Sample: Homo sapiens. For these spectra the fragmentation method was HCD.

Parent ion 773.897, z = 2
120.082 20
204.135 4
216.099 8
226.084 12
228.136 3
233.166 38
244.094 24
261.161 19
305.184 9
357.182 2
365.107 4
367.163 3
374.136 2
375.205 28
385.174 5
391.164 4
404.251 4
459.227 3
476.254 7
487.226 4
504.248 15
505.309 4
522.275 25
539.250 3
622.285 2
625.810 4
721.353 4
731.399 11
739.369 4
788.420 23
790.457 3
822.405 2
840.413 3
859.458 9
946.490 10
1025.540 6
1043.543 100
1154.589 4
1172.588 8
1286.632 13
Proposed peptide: FINEPSAGPETVTGK (confidence 0.99)
Formula: C68H107N17O24 | Theoretical neutral mass: 1545.7675 Da | Explained intensity: 90% | Source protein: FMR1-interacting protein NUFIP2 (NUFIP2, Q7Z417) | Protein's organism: Homo sapiens | Precursor neutral mass: 1545.779 Da | Stretches of unproven order: F1-I2, P9-T11, G14-K15
Peaks accounted for:
120.082 20 imm. F
204.135 4 y2
216.099 8 int SAG
226.084 12 int NE-H2O
228.136 3 int IN
233.166 38 a2
244.094 24 int NE
261.161 19 b2
305.184 9 y3
357.182 2 int INE
365.107 4 unknown
367.163 3 unknown
374.136 2 unknown
375.205 28 b3
385.174 5 int EPSA
391.164 4 unknown
404.251 4 y4
459.227 3 unknown
476.254 7 a4
487.226 4 b4-NH3
504.248 15 b4
505.309 4 unknown
522.275 25 y11 2+
539.250 3 int PSAGPE
622.285 2 unknown
625.810 4 unknown
721.353 4 unknown
731.399 11 y7
739.369 4 unknown
788.420 23 y8
790.457 3 unknown
822.405 2 unknown
840.413 3 unknown
859.458 9 y9
946.490 10 y10
1025.540 6 y11-H2O
1043.543 100 y11
1154.589 4 unknown
1172.588 8 y12
1286.632 13 y13